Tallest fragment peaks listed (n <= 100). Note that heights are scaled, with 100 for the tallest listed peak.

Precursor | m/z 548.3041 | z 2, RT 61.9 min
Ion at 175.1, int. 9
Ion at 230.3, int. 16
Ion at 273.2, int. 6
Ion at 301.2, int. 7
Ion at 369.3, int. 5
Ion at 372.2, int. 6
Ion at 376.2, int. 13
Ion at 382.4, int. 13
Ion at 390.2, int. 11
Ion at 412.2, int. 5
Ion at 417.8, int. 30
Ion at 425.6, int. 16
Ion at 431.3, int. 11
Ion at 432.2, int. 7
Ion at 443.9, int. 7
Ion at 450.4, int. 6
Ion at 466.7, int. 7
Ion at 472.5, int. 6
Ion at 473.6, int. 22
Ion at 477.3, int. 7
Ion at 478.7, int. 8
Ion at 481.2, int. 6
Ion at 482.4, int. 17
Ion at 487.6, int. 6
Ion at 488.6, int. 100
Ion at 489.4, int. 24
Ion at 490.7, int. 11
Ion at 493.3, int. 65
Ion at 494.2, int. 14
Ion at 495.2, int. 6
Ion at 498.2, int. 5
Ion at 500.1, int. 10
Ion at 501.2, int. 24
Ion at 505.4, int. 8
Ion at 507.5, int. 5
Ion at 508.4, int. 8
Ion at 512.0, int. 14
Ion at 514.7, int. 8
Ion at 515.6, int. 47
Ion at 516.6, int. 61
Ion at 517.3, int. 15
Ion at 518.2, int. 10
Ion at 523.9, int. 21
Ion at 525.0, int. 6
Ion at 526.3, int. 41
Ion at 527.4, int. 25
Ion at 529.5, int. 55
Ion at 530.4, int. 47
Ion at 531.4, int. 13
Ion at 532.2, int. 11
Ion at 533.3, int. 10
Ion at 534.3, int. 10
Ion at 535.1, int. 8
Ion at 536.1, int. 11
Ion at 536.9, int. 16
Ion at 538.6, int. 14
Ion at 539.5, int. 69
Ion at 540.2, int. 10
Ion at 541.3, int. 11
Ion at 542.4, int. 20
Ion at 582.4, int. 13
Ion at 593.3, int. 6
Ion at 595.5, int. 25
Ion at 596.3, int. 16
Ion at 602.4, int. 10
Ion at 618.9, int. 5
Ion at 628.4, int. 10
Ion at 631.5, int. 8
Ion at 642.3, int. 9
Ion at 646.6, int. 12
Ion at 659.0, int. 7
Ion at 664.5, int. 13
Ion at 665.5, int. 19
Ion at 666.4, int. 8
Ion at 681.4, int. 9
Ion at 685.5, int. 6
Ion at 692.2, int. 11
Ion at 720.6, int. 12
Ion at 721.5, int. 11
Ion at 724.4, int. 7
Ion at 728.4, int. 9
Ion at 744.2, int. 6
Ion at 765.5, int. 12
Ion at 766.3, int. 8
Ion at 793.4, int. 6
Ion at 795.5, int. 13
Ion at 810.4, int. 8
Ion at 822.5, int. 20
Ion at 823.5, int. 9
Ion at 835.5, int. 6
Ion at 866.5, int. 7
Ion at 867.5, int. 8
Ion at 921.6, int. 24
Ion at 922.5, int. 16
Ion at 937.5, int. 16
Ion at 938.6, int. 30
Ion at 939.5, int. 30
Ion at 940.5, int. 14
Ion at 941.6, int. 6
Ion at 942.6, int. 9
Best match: (+229.16)-AAETYGVR
Assignment confidence: 0.90
Molecular formula: C45[13C]4H79N12[15N]O15
Error: +1.2 ppm
Species: Homo sapiens
Precursor neutral mass: 1094.594 Da
Stretches of unproven order: none
Fragment ions: 175.1 (y1); 595.5 (y5); 724.4 (y6); 795.5 (y7); 301.2 (b1); 372.2 (b2); 501.2 (b3); 602.4 (b4); 765.5 (b5); 822.5 (b6); 921.6 (b7); 477.3 (y4-NH3); 273.2 (a1); 539.5 (parent-H2O^2); 823.5 (b6 iso1); 922.5 (b7 iso1)

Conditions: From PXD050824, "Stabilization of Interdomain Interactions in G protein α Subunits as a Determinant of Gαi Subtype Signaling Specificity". The sample was sourced from Homo sapiens. Digestion of the proteins employed trypsin. Fragmentation: CID; instrument: Orbitrap Fusion. MS2 resolution: low (0.5 m/z tolerance).